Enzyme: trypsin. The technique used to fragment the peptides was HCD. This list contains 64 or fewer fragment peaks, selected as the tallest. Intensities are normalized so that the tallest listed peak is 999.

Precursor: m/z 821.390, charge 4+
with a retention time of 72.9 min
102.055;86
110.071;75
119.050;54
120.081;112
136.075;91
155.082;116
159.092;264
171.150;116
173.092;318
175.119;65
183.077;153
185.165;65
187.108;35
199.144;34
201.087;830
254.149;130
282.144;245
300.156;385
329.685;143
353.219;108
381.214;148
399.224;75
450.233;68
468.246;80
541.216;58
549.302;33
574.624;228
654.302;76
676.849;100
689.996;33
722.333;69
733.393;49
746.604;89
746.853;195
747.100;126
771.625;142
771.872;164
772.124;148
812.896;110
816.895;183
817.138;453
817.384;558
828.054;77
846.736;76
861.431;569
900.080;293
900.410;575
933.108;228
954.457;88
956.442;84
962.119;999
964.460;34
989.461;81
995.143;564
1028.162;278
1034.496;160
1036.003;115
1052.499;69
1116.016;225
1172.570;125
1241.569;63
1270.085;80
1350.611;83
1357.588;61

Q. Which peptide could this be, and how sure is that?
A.
1. EAVVSVC(+57.02)GHLYC(+57.02)WPC(+57.02)LHQWLETRPER (99%)

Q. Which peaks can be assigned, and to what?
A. 102.055 = a1, 110.071 = immonium H, 136.075 = immonium Y, 159.092 = immonium W, 171.150 = int VV-CO, 173.092 = a2, 175.119 = y1, 183.077 = b2-H2O, 187.108 = int VS, 199.144 = int VV, 201.087 = b2, 282.144 = b3-H2O, 300.156 = b3, 329.685 = y5^2, 381.214 = b4-H2O, 399.224 = b4, 468.246 = b5-H2O, 574.624 = y13^3, 689.996 = y15^3, 746.604 = y23^4, 746.853 = y23^4+i, 747.100 = y23^4+2i, 812.896 = y12^2, 816.895 = parent-H2O^4, 817.138 = parent-NH3^4, 817.384 = parent-NH3^4+i, 846.736 = y19^3, 861.431 = y13^2, 900.080 = y20^3, 900.410 = y20^3+i, 933.108 = y21^3, 962.119 = y22^3, 995.143 = y23^3, 1028.162 = y24^3, 1034.496 = y15^2, 1116.016 = y16^2, 1172.570 = y17^2, 1357.588 = b12-H2O